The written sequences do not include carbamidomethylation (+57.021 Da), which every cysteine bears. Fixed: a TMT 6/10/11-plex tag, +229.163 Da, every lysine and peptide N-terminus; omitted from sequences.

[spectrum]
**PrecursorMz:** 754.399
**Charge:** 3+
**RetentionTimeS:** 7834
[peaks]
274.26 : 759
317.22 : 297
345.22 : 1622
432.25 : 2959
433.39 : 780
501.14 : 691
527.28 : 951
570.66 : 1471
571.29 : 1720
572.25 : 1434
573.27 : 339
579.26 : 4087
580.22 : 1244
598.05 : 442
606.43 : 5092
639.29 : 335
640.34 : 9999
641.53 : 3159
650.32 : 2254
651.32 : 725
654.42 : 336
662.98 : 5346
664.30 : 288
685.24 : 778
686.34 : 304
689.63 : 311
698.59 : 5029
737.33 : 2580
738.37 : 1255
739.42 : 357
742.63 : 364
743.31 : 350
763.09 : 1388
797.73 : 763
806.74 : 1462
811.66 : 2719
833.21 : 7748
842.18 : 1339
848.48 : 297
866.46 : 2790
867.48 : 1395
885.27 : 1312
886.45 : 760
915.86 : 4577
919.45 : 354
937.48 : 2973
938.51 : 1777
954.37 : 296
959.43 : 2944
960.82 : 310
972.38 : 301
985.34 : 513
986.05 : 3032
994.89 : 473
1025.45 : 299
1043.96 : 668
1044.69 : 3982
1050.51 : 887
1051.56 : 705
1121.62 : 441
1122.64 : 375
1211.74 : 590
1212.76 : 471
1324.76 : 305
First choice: SPLLPCNEALAESAFSAVR
Reliability: 99%
Elemental formula: C96[13C]4H162N25[15N]O31S
Matched intensity: 79%
Cleavages seen: 14 of 18
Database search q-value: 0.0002
Species: Paratrimastix pyriformis
Residues the ladder does not order: P2-L3, P5-E8
Identified fragments: b4 = 640.34 | b14-H2O^2+ = 833.21 | b10^2+ = 662.98 | b9^2+ = 606.43 | b11^2+ = 698.59 | b15^2+ = 915.86 | y5 = 579.26 | b4 13C = 641.53 | y9 = 937.48 | y4 = 432.25 | b16^2+ = 959.43 | y8 = 866.46 | y15^2+ = 811.66 | y7 = 737.33 | y6 = 650.32 | y9 13C = 938.51 | y3 = 345.22 | b13^2+ = 806.74 | y8 13C = 867.48 | b12^2+ or y14^2+ = 763.09 | b14^2+ = 842.18 | y7 13C = 738.37 | y5 13C = 580.22 | b3 = 527.28 | y10 = 1050.51 | y4 13C = 433.39 | y2 = 274.26 | y6 13C = 651.32 | y10 13C = 1051.56 | b18^2+ = 1043.96 | b9 = 1211.74 | b9 13C = 1212.76 | y11 = 1121.62 | y9-H2O = 919.45 | b10 = 1324.76 | b1 = 317.22 | y8-H2O = 848.48

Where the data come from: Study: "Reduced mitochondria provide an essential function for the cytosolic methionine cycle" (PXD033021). Derived from Paratrimastix pyriformis. The sample: material: cells; tmt channels: differential centrifugation subcellular fractions (LOPIT). Cleavage enzyme: trypsin. MS/MS on Orbitrap Fusion, fragmentation by CID. Low-resolution MS/MS; allow 0.5 m/z on fragment masses.